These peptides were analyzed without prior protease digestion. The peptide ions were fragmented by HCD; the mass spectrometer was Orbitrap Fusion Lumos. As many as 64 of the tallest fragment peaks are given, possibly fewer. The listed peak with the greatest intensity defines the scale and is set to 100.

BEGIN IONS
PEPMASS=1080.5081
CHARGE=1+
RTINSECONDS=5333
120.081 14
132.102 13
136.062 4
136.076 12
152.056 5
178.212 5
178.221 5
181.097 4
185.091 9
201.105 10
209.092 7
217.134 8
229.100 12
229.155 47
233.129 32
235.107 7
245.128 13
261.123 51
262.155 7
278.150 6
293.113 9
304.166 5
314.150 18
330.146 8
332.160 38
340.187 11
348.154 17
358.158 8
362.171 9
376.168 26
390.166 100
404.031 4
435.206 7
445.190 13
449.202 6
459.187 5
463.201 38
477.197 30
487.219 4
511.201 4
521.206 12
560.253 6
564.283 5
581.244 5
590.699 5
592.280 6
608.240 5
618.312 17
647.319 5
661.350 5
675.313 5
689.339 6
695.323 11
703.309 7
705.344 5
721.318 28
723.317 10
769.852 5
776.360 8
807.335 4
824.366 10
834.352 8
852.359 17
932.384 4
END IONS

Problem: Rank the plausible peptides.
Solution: MPFSPYEPL
Chance of being right: 0.99
Competing matches: nothing close

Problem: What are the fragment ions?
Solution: immonium F at 120.081, y1 at 132.102, immonium Y at 136.076, a2 at 201.105, b2 at 229.100, y2 at 229.155, int(PFS-H2O) at 314.150, int(SPY-H2O) at 330.146, int(PFS) at 332.160, y3-H2O at 340.187, int(SPY) at 348.154, b3 at 376.168, int(PYE) at 390.166, a4 at 435.206, b4-H2O at 445.190, b4 at 463.201, int(SPYE) at 477.197, int(PYEP) at 487.219, b5 at 560.253, y5 at 618.312, a6 at 695.323, y6 at 705.344, int(PFSPYE) at 721.318, b6 at 723.317, a7 at 824.366, b7-H2O at 834.352, b7 at 852.359

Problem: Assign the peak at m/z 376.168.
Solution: The peak at m/z 376.168 comes from b3, that is, the first 3 residues (MPF), charge 1+.

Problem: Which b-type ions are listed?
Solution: b2, b3, b4, b5, b6 and b7.

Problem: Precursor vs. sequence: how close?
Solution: The error is +1.0 ppm, given a calculated m/z of 1080.5070.

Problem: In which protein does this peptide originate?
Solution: Clusterin (CLU, P10909), residues 230 to 238.